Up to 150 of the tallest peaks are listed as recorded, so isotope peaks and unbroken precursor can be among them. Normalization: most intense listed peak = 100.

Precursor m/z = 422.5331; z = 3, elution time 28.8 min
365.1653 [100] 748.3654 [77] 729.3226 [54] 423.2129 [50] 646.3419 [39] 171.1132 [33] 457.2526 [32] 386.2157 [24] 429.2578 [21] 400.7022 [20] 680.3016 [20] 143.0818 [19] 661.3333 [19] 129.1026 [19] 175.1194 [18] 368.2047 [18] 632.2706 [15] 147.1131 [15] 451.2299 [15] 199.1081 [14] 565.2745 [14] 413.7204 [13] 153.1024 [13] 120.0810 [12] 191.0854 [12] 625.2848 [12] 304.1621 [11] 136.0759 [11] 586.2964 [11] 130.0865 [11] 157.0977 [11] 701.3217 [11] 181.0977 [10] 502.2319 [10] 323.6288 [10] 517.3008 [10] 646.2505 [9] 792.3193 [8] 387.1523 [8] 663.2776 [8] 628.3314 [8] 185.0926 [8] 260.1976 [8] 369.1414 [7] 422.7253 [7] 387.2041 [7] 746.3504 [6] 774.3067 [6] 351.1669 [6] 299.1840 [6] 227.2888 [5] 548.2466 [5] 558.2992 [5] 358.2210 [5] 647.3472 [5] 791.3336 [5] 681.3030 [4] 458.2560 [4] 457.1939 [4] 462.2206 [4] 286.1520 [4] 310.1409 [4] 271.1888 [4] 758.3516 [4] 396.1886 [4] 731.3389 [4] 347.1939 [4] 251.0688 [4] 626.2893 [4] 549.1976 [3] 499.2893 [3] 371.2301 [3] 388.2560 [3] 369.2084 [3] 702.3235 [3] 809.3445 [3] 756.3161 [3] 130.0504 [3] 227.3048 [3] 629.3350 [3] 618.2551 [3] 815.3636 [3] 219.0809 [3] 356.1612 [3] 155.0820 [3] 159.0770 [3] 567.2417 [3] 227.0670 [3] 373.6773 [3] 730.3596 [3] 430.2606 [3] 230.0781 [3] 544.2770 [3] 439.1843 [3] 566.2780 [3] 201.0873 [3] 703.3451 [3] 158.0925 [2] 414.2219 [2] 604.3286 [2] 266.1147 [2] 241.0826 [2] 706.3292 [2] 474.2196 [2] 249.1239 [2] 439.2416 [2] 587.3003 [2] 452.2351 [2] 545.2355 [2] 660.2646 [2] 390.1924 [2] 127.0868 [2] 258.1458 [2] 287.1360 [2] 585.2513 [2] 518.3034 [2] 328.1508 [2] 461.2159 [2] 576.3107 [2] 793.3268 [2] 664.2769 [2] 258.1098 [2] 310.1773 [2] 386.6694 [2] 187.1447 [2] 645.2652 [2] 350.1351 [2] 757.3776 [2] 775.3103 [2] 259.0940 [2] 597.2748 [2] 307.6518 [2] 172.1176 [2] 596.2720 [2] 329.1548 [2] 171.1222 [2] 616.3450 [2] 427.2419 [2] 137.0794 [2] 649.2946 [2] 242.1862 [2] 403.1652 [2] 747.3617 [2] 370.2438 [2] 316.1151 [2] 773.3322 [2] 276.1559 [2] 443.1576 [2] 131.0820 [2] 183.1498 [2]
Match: RAASAEDNFER
Certainty: 0.99
Modifications: none
Monoisotopic mass: 1264.5796 Da
Bonds covered: 8 of 10
Organism: Arabidopsis thaliana
Residues the ladder does not order: R1-A3
Annotation:
120.0810 imm F
158.0925 y1-NH3
175.1194 y1
271.1888 a3
286.1520 y2-H2O
287.1360 y2-NH3
299.1840 b3
304.1621 y2
316.1151 int(AED)
351.1669 b7^2
358.2210 a4
368.2047 b4-H2O
369.2084 b4-H2O isotope
386.2157 b4
429.2578 a5
430.2606 a5 isotope
439.2416 b5-H2O
451.2299 y3
452.2351 y3 isotope
457.2526 b5
458.2560 b5 isotope
548.2466 y4-NH3
558.2992 a6
565.2745 y4
566.2780 y4 isotope
586.2964 b6
587.3003 b6 isotope
663.2776 y5-NH3
664.2769 y5-NH3 isotope
680.3016 y5
681.3030 y5 isotope
701.3217 b7
702.3235 b7 isotope
791.3336 y6-H2O
792.3193 y6-NH3
793.3268 y6-NH3 isotope
809.3445 y6
815.3636 b8

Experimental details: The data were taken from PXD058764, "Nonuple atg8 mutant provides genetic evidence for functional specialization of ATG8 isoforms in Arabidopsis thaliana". Organism of origin: Arabidopsis thaliana. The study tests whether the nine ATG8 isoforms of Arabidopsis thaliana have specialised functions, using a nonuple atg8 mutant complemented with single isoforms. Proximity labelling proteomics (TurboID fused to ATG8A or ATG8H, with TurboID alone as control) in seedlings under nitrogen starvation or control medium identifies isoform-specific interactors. The sample: strain: Col-0; material: seedlings, 7-day-old; extract: streptavidin pull-down of biotinylated proteins, on-bead trypsin digest. Enzyme: trypsin. Spectra from Orbitrap Exploris 480, fragmentation method HCD.